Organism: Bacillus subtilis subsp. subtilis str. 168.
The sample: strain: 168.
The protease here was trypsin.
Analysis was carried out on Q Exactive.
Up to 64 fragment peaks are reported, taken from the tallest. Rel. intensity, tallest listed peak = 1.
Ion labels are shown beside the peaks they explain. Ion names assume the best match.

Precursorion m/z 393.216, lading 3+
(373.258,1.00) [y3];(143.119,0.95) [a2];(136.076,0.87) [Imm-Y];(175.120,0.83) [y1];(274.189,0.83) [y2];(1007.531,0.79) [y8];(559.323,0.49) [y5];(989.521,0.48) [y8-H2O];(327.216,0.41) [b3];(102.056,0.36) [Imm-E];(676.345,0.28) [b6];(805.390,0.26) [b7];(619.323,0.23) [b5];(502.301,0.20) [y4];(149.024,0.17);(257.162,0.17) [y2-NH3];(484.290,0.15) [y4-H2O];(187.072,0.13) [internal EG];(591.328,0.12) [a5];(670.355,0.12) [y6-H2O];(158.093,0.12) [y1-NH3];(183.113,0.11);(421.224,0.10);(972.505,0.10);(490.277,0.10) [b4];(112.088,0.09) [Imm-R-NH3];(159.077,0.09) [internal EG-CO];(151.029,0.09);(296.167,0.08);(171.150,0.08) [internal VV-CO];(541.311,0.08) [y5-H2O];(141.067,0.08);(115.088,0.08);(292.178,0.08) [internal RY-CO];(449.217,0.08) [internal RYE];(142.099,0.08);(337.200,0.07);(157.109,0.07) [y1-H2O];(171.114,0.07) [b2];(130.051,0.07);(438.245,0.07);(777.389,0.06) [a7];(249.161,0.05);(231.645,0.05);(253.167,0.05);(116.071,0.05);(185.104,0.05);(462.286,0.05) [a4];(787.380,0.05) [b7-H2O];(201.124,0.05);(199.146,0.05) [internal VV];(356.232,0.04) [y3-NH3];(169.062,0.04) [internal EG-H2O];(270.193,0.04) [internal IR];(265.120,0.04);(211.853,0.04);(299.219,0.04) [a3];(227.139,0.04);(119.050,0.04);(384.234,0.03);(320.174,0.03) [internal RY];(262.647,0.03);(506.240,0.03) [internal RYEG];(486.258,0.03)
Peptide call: GIRYEGEVVR (prob. 0.99)
PTMs: none
Backbone bonds with an ion: 8 of 9
Protein: Large ribosomal subunit protein uL6 (rplF, P46898)
Protein positions: 162-171
Protein's organism: Bacillus subtilis
Stretches of unproven order: G1-I2